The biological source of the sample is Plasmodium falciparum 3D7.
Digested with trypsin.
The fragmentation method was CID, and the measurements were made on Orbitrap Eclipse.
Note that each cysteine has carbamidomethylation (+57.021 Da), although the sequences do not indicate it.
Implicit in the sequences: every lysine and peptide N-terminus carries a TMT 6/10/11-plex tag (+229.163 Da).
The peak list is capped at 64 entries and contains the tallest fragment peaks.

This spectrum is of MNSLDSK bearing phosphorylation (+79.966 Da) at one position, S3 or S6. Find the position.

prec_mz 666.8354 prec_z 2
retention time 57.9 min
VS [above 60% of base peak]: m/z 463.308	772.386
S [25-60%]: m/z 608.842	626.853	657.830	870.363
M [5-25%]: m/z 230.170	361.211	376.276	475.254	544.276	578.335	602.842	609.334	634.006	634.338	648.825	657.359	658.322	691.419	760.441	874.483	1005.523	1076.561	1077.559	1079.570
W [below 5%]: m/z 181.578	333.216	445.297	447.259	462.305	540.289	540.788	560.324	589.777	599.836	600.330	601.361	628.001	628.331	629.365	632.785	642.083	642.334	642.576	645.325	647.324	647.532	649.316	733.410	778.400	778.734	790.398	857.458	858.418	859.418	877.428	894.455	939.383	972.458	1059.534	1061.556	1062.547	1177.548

Answer: S3 (MNS(ph)LDSK). Looking at y2 at 463.308, y4 at 691.419 and b5 at 870.363, the match is with S3, not with S6.

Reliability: very high
Explained peaks: 463.308 = y2, 772.386 = b5-H3PO4, 870.363 = b5, 657.830 = prec-H2O 2+, 544.276 = b3-H3PO4, 874.483 = y6-H3PO4, 691.419 = y4, 760.441 = y5-H3PO4, 475.254 = b2, 658.322 = prec-NH3 2+, 361.211 = b1, 230.170 = intact tag, 578.335 = y3, 657.359 = b4-H3PO4, 376.276 = y1, 333.216 = a1, 445.297 = y2-H2O, 859.418 = b6-H3PO4, 447.259 = a2, 858.418 = y5, 560.324 = y3-H2O, 972.458 = y6, 939.383 = b6-H2O